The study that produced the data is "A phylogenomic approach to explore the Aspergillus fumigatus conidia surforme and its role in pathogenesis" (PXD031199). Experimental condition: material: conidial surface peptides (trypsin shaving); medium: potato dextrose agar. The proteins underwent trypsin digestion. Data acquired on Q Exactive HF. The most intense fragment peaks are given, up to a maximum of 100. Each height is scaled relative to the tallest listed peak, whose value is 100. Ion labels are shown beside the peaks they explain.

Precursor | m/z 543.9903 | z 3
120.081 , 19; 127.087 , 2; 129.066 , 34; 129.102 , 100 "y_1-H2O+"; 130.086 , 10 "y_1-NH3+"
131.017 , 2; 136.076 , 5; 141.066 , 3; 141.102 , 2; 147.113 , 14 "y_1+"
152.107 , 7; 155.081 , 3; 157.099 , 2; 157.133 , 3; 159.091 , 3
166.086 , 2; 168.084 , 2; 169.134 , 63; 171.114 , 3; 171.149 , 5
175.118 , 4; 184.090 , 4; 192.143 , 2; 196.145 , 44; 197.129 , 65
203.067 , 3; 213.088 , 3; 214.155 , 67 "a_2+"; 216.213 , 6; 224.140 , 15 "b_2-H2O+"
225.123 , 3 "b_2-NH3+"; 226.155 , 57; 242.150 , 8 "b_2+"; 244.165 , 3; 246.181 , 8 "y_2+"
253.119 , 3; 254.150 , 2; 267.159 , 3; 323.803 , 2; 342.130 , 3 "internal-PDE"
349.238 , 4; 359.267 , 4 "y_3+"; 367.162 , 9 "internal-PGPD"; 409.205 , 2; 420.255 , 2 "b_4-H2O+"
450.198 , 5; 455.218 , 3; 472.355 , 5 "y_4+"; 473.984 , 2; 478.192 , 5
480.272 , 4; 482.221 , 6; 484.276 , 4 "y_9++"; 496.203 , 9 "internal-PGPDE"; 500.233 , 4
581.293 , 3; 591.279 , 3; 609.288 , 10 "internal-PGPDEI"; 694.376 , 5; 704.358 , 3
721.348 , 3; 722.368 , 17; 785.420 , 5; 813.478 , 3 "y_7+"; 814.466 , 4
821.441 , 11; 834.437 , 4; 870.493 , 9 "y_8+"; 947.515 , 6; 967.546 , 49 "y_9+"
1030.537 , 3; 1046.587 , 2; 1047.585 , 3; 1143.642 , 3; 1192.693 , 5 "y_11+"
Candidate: QIPVPKPGPDEILVK - 99%
PTMs: none
Chemical formula: C76H128N18O21
Monoisotopic mass: 1628.9501 Da
Precursor error: -0.7 ppm
Intensity explained: 42%
Bond coverage: 9 of 14
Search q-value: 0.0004
Order not shown by the fragments: Q1-I2, P3-V4, P5-K6, P9-E11